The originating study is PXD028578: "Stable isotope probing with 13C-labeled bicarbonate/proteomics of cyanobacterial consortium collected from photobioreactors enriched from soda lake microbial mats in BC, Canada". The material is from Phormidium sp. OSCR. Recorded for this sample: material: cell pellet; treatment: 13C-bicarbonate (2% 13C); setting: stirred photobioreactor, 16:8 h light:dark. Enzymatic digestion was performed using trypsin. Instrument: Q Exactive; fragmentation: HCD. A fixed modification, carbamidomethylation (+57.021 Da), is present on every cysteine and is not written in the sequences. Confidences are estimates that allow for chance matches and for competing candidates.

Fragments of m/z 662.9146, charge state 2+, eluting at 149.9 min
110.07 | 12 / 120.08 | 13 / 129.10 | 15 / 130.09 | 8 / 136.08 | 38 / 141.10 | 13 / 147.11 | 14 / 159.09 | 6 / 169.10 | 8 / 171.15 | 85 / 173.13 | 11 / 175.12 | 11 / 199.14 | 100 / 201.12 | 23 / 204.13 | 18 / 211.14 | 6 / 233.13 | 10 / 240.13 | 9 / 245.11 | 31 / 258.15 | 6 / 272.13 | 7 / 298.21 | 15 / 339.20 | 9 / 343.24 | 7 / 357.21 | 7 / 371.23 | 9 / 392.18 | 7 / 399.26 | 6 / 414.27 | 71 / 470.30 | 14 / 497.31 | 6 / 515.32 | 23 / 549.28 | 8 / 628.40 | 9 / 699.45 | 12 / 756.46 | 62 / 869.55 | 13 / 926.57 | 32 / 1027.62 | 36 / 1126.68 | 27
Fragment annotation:
| m/z | ion |
|---|---|
| 147.11 | y1 +K |
| 204.13 | y2 +G |
| 414.27 | y4 +PI |
| 515.32 | y5 +T |
| 628.40 | y6 +I |
| 699.45 | y7 +A |
| 756.46 | y8 +G |
| 869.55 | y9 +L |
| 926.57 | y10 +G |
| 1027.62 | y11 +T |
| 1126.68 | y12 +V |
| 199.14 | b2 +VV |
| 298.21 | b3 +V |
| 399.26 | b4 +T |
| 129.10 | y1-H2O |
| 130.09 | y1-NH3 |
| 497.31 | y5-H2O |
| 171.15 | a2 |
| 173.13 | int VT-CO |
| 201.12 | int VT |
| 211.14 | int PI |
| 240.13 | int VTG-H2O |
| 258.15 | int VTG |
| 357.21 | int VVTG |
| 371.23 | int VTGL |
Best hit: VVVTGLGAITPIGK
Chance of being right: 0.99
Alternative assignments: none close
PTMs: none
Formula: C61H109N15O17
Calculated mass: 1323.8126 Da
Cleavages seen: 11 of 13
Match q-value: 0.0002
Neutral mass: 1323.815 Da
Stretches of unproven order: P11-I12